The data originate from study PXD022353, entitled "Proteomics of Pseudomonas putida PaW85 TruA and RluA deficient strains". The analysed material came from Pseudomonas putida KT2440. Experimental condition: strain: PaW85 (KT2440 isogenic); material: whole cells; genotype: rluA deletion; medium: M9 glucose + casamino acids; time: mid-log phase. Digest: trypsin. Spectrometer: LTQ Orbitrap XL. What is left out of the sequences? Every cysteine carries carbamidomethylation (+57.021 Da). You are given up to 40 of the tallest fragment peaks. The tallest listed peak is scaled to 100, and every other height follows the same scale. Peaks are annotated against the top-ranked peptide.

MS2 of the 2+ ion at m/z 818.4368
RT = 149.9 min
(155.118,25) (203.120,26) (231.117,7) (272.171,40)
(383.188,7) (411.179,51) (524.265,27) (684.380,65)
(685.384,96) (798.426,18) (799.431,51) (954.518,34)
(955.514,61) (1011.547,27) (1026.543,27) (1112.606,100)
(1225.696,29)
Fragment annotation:
272.171,y(2) +PR
954.518,y(9)
1011.547,y(10) +G
1112.606,y(11) +T
1225.696,y(12) +I
411.179,b(4)
524.265,b(5) +I
ID: AMAHITGGGLLDNIPR
Confidence in the match: high
Other candidates: none
PTMs: none; Calculated mass: 1634.8563 Da; Mass error: +1.7 ppm; Species: Pseudomonas putida; Neutral mass: 1634.859 Da; Stretches of unproven order: A1-H4, G8-I14, P15-R16